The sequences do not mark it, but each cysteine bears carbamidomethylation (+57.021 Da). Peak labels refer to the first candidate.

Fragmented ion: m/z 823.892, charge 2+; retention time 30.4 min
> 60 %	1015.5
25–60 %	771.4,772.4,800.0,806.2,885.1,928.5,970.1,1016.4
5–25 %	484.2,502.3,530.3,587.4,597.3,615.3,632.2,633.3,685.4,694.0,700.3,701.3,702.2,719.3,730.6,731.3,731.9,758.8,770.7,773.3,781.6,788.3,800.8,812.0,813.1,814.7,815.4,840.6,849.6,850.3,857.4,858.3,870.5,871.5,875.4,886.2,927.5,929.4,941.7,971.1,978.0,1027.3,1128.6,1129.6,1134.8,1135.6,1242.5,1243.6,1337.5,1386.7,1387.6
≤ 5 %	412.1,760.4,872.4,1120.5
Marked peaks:
y(5)	685.4
y(6) +S	772.4
y(7) +V	871.5
y(8) +G	928.5
y(9) +S	1015.5
y(10) +I	1128.6
y(11) +N	1242.5
y(13) +GS	1386.7
y(13)++	694.0
b(6)	632.2
b(7) +S	719.3
b(9) +GV	875.4
b(13)	1337.5
b(6)-NH3	615.3
b(7)-NH3	702.2
b(9)-H2O	857.4
b(9)-NH3	858.3
prec-H2O++	814.7
b(6) 13C	633.3
y(6) 13C	773.3
y(7) 13C	872.4
y(8) 13C	929.4
y(9) 13C	1016.4
y(10) 13C	1129.6
y(11) 13C	1243.6
y(13) 13C	1387.6
Assignment: MEGSNISGVSFEVYK
Confidence in the match: firm
Modified residues: none
Molecular formula: C72H111N17O25S
Share of listed intensity explained: 49%
Bond coverage: 9 of 14
Neutral mass: 1645.769 Da

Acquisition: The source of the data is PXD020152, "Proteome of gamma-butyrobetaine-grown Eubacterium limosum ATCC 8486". The sample comes from Eubacterium limosum. The sample: strain: ATCC 8486; genome: CP019962.1; material: cells; treatment: gamma-butyrobetaine as growth substrate; dose: 50 mM; medium: defined anaerobic low salt medium. The proteins were cleaved with trypsin. The experiment used Orbitrap Fusion as its mass spectrometer. Fragment masses are of low resolution, good to about 0.5 m/z.